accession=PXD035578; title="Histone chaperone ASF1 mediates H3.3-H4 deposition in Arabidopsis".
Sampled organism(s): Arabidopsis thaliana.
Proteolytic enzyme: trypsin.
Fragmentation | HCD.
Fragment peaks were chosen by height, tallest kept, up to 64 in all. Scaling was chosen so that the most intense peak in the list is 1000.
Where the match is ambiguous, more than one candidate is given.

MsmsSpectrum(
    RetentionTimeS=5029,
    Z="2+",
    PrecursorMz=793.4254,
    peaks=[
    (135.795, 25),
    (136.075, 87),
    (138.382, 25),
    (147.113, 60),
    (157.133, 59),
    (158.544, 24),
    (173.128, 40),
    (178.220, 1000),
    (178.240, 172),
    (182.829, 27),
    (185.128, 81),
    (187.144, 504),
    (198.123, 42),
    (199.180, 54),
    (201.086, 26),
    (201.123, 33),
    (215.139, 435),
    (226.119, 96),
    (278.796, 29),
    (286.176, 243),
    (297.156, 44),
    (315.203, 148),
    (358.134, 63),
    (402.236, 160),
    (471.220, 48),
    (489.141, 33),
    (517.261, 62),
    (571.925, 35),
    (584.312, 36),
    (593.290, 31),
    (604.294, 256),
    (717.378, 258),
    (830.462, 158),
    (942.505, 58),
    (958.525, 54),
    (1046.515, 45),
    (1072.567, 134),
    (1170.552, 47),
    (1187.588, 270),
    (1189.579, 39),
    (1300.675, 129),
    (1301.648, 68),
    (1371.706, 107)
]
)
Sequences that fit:
1) TLALDNQLLSDSPAK: confident
Mods: none; Chemical formula: C68H116N18O25; Precursor mass error: +0.2 ppm; Intensity explained: 61%; Backbone bonds with an ion: 12 of 14; Measured neutral mass: 1584.836 Da
Ion assignments: 147.113 -> y1 | 315.203 -> y3 | 402.236 -> y4 | 517.261 -> y5 | 604.294 -> y6 | 717.378 -> y7 | 830.462 -> y8 | 958.525 -> y9 | 1072.567 -> y10 | 1187.588 -> y11 | 1300.675 -> y12 | 1371.706 -> y13 | 215.139 -> b2 | 286.176 -> b3 | 201.123 -> y2-NH3 | 187.144 -> a2 | 157.133 -> LA-CO internal | 185.128 -> LA internal | 358.134 -> DNQ internal | 471.220 -> LDNQ internal